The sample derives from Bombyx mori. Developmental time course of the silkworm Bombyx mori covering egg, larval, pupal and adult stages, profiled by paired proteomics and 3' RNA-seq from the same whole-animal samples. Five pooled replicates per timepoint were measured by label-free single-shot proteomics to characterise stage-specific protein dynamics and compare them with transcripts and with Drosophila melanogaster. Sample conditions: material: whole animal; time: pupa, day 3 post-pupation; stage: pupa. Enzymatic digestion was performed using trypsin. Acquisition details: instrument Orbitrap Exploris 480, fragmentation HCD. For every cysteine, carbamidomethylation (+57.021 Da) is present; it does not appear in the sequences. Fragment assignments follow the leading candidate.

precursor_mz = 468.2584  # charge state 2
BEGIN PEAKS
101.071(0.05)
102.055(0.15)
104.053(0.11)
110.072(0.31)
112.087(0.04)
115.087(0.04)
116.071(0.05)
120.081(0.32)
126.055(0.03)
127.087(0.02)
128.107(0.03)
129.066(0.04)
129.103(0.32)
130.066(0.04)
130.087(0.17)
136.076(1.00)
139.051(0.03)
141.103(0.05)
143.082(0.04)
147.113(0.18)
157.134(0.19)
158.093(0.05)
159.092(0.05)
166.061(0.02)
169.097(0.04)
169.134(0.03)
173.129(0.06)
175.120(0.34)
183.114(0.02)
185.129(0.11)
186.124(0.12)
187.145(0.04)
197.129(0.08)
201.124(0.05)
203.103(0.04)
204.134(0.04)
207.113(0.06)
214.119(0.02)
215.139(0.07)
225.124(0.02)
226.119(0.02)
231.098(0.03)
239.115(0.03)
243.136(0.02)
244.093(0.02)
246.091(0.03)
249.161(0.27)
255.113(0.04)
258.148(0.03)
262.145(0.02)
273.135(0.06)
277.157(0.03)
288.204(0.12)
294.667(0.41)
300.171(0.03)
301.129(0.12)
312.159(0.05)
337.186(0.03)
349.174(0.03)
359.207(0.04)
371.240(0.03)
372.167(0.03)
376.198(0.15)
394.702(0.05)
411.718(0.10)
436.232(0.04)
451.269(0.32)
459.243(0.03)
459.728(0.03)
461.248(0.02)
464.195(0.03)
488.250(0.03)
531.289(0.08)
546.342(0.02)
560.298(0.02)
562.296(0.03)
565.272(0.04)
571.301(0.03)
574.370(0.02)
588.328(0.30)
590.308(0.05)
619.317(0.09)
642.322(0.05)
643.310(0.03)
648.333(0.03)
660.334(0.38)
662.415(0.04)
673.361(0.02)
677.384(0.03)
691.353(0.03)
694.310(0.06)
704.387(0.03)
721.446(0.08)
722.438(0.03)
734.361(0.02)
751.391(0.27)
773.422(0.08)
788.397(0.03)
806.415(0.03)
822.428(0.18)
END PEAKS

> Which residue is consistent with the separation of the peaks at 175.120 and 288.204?
They sit 113.084 apart, and that matches leucine or isoleucine (L/I) (residue mass 113.084).

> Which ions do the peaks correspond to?
110.072 -> immonium H; 112.087 -> immonium R-NH3; 136.076 -> immonium Y; 157.134 -> a_2; 158.093 -> y_1-NH3; 175.120 -> y_1; 185.129 -> b_2; 249.161 -> internal YL-CO; 273.135 -> internal YH-CO; 277.157 -> internal YL; 288.204 -> y_2; 294.667 -> y_4(2+); 301.129 -> internal YH; 372.167 -> internal AYH; 376.198 -> y_5(2+); 411.718 -> y_6(2+); 451.269 -> y_3; 464.195 -> internal YHY; 571.301 -> y_4-NH3; 588.328 -> y_4; 734.361 -> y_5-NH3; 751.391 -> y_5; 822.428 -> y_6

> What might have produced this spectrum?
LAYHYLR 99%

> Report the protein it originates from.
Signal recognition particle 54 kDa protein (SRP54, Q0N2R8), residues 121 to 127.